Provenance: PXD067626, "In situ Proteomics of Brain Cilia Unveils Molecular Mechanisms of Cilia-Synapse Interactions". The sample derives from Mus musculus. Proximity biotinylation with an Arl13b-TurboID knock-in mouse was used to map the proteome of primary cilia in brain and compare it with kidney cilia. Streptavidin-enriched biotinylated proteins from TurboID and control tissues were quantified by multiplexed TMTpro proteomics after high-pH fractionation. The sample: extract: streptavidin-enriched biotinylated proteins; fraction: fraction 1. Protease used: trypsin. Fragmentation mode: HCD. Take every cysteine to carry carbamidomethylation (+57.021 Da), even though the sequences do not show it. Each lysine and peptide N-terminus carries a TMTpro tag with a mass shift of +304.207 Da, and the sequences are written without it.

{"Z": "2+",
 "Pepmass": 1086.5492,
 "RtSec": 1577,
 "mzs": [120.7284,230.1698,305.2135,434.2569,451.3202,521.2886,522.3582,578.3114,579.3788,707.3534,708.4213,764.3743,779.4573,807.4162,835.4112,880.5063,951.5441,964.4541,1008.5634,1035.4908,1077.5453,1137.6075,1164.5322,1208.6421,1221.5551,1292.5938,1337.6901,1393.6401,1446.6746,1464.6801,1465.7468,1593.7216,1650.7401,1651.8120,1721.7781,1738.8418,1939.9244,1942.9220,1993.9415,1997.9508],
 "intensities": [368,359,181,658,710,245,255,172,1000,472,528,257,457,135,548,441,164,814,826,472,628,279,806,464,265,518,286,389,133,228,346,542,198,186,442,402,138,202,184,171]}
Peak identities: 305.2135 = cleaved tag; 434.2569 = b1; 451.3202 = y1; 521.2886 = b2; 522.3582 = y2; 578.3114 = b3; 579.3788 = y3; 707.3534 = b4; 708.4213 = y4; 764.3743 = b5; 779.4573 = y5; 807.4162 = a6; 835.4112 = b6; 880.5063 = y6; 951.5441 = y7; 964.4541 = b7; 1008.5634 = y8; 1035.4908 = b8; 1077.5453 = prec-H2O++; 1137.6075 = y9; 1164.5322 = b9; 1208.6421 = y10; 1221.5551 = b10; 1292.5938 = b11; 1337.6901 = y11; 1393.6401 = b12; 1446.6746 = b13-H2O; 1464.6801 = b13; 1465.7468 = y13; 1593.7216 = b14; 1650.7401 = b15; 1651.8120 = y15; 1721.7781 = b16; 1738.8418 = y16
Best match: ESGEGAEAEGATAEGAK, 99%
Elemental formula: C77[13C]14H148N20[15N]4O36
Precursor mass error: -0.0 ppm
Share of listed intensity explained: 91%
Bonds covered: 16 of 16
Species: Mus musculus
Precursor neutral mass: 2171.084 Da